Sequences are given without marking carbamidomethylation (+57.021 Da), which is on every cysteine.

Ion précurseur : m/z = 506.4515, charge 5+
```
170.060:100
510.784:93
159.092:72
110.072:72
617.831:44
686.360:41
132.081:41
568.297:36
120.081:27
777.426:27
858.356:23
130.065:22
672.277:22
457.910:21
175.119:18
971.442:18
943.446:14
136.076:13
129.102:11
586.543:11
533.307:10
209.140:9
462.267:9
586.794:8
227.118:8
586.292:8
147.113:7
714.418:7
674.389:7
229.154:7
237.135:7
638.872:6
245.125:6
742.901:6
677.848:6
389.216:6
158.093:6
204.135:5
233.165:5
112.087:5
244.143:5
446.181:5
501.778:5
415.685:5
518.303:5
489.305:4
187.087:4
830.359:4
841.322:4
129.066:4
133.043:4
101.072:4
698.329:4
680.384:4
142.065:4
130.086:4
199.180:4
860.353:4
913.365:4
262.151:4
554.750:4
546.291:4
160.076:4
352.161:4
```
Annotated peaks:
110.072,H immonium
112.087,R-NH3 immonium
120.081,F immonium
133.043,C(cam) immonium
158.093,y(1)-NH3
159.092,W immonium
175.119,y(1)
209.140,int HV-CO
237.135,int HV
244.143,y(2)-H2O
245.125,y(2)-NH3
262.151,y(2)
352.161,int HVD
389.216,y(7)^2
446.181,int CER
457.910,y(12)^3
462.267,y(4)
501.778,y(9)-H2O^2
510.784,y(9)^2
533.307,y(5)
568.297,y(10)^2
617.831,y(11)^2
677.848,y(12)-NH3^2
686.360,y(12)^2
742.901,y(13)^2
777.426,y(7)
830.359,a(6)
858.356,b(6)
Putative peptide: WCERPEWIHVDSRPFASLSR
Probability: 99%
Chemical formula: C113H166N34O31S; Error: +1.3 ppm; Share of listed intensity explained: 60%; Bonds covered: 11 of 19; From protein: Glucose-6-phosphatase 3 (G6PC3, Q9BUM1); Protein positions: 234-253; Organism: Homo sapiens; Observed mass: 2527.221 Da

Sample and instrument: Species sampled: Homo sapiens. The sample: material: ejaculated spermatozoa. The peptides come from proteins digested with trypsin. Fragmentation by HCD.